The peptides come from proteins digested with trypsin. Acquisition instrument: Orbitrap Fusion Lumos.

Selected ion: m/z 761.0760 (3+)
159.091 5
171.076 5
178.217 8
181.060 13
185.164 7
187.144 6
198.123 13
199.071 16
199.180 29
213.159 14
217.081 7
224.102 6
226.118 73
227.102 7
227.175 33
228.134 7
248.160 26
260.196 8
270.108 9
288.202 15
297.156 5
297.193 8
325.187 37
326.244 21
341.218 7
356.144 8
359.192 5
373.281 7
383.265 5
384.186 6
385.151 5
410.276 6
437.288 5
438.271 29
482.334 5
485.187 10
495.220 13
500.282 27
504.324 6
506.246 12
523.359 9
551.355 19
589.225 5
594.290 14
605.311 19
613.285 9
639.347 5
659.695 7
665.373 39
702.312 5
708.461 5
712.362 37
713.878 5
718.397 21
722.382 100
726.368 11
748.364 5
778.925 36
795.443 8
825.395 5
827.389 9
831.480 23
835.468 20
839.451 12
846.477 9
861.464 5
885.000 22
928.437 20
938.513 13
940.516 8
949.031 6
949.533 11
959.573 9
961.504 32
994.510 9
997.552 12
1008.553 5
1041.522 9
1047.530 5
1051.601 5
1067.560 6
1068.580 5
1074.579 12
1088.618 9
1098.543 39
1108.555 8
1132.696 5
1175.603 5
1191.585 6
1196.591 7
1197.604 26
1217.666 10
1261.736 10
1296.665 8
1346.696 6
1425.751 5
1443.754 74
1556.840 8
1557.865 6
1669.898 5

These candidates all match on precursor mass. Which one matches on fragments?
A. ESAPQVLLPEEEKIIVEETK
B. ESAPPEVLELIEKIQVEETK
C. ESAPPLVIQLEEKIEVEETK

ESAPQVLLPEEEKIIVEETK, labeled A. The number of matched b and y ions is 18 for A, 8 for B and 7 for C.

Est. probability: 99%
Matched peaks: 199.071 -> b2-H2O, 217.081 -> b2, 248.160 -> y2, 270.108 -> b3-H2O, 297.156 -> internal APQ, 325.187 -> internal PQV, 326.244 -> internal VLL, 341.218 -> internal QVL, 356.144 -> internal PEE, 359.192 -> y3-H2O, 384.186 -> internal SAPQ, 438.271 -> internal PQVL, 485.187 -> internal PEEE, 495.220 -> b5-H2O, 506.246 -> y4, 551.355 -> internal PQVLL, 594.290 -> b6-H2O, 605.311 -> y5, 613.285 -> internal PEEEK, 665.373 -> y17+++, 718.397 -> y6, 722.382 -> y12++, 726.368 -> internal PEEEKI, 778.925 -> y13++, 831.480 -> y7, 835.468 -> y14++, 885.000 -> y15++, 940.516 -> y16-NH3++, 949.031 -> y16++, 949.533 -> y16++ iso1, 959.573 -> y8, 997.552 -> y17++, 1047.530 -> b10-NH3, 1088.618 -> y9, 1175.603 -> b11-H2O, 1217.666 -> y10, 1346.696 -> y11, 1425.751 -> y12-H2O, 1443.754 -> y12, 1556.840 -> y13
Further peaks fit a co-eluting peptide: IITHPNFNGNTLDNDIMLIK, 3+, precursor 761.73. Ions: 227.175 -> b2, 260.196 -> y2, 373.281 -> y3, 504.324 -> y4, 846.477 -> y7, 961.504 -> y8, 994.510 -> b9, 1074.579 -> y9, 1108.555 -> b10